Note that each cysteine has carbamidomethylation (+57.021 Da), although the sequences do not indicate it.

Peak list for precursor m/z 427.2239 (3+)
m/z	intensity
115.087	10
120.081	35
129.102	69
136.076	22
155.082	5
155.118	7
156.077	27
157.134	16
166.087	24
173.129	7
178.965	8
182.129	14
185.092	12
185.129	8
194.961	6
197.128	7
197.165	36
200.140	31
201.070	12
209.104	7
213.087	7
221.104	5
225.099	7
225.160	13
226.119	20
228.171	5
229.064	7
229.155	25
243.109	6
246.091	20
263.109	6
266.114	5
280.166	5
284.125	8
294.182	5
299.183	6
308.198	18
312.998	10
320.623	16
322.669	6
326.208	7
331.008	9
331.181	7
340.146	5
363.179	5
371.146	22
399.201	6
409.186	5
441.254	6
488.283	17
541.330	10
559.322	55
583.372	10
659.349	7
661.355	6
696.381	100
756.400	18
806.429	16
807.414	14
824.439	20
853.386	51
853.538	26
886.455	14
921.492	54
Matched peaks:
| m/z | ion |
|---|---|
| 488.283 | y4 |
| 559.322 | y5 |
| 280.166 | y5^2 |
| 696.381 | y6 |
| 824.439 | y7 |
| 921.492 | y8 |
| 246.091 | b2 |
| 806.429 | y7-18 |
| 807.414 | y7-17 |
| 229.064 | b2-17 |
| 331.181 | a3 |
| 299.183 | internal-AAR |
| 363.179 | internal-PQH |
| 661.355 | internal-PQHAAR |
Proposed peptide: MNLPQHAARIE
Estimated confidence: very high
Precursor error: -0.3 ppm | Share of listed intensity explained: 31% | From protein: Probable isocitrate dehydrogenase [NAD] subunit alpha, mitochondrial (idha-1, Q93714) | Location: 310-320 | Organism: Caenorhabditis elegans | Measured neutral mass: 1278.650 Da | Specificity: one end was not made by the enzyme | Order not fixed by the main ion series: M1-N2, A8-E11

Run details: Organism of origin: Caenorhabditis elegans. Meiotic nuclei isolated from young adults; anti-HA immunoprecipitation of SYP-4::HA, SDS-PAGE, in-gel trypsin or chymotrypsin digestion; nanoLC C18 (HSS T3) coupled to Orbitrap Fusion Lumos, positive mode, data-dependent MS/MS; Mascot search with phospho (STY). Experimental condition: strain: syp-4::ha(ie29); gfp::cosa-1(meIs8); genotype: HA-tagged SYP-4, GFP-tagged COSA-1; material: meiotic nuclei from germline; time: young adult (48 hours after L1); medium: peptone-enriched nematode growth medium with E. coli OP50; treatment: bait: anti-HA antibody (SYP-4::HA); extract: anti-HA immunoprecipitation, in-gel digestion. The proteins were cleaved with chymotrypsin.